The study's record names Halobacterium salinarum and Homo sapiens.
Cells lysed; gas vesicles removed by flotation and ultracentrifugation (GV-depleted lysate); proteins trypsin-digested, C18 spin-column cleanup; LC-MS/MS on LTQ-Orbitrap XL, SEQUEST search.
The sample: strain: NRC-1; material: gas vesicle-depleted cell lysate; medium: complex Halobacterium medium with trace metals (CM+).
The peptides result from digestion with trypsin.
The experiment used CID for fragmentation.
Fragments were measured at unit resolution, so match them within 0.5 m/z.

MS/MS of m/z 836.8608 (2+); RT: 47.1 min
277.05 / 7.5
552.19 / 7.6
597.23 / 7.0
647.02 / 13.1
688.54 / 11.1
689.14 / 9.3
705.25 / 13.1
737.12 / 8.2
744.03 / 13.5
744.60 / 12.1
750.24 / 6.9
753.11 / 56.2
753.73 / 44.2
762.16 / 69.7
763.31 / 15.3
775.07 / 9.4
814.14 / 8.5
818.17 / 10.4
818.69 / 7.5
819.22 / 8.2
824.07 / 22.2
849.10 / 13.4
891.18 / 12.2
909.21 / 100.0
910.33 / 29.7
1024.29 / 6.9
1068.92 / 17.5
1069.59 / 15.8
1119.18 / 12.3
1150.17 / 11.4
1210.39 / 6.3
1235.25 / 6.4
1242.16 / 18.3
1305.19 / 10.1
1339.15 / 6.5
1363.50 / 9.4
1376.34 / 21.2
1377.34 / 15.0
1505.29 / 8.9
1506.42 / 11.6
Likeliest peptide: SDLDFGDVDWNVQY
ID confidence: about even
Matched peaks: 824.07 = y(6), 1242.16 = y(10), 849.10 = b(8), 1150.17 = b(10), 1363.50 = b(12), 750.24 = b(7), 1339.15 = y(11)-H2O